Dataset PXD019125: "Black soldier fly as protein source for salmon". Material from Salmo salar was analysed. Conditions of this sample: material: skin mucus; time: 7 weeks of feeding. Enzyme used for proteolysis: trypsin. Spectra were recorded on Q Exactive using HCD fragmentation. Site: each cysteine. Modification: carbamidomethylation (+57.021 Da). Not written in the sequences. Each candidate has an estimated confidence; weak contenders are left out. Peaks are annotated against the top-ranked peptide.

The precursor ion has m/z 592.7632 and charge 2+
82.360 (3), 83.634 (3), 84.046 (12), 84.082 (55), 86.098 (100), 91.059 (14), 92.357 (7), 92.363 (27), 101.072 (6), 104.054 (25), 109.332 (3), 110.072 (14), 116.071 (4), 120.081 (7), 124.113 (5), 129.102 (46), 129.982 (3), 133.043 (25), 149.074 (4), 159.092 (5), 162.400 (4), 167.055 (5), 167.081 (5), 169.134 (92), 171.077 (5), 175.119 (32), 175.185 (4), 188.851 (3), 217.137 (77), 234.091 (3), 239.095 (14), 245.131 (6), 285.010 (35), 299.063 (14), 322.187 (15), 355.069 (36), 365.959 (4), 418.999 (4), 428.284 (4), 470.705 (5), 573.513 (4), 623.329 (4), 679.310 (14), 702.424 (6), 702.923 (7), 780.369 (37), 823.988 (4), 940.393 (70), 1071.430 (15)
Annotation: y1 = 175.119, y2 = 322.187, y5 = 679.310, y6 = 780.369, y7 = 940.393, y7 2+ = 470.705, y8 = 1071.430, b2 = 245.131, a2 = 217.137, immonium E-H2O = 84.046, immonium L/I = 86.098, immonium M = 104.054, immonium F = 120.081, immonium C(cam) = 133.043
Sequence: IMCTNNEFR
Confidence in the match: 99%
Molecular formula: C48H77N15O16S2 | Calculated mass: 1183.5114 Da | Mass error: +0.4 ppm | Cleavages seen: 6 of 8 | Organism: Salmo salar | Measured neutral mass: 1183.512 Da | Residues the ladder does not order: N5-E7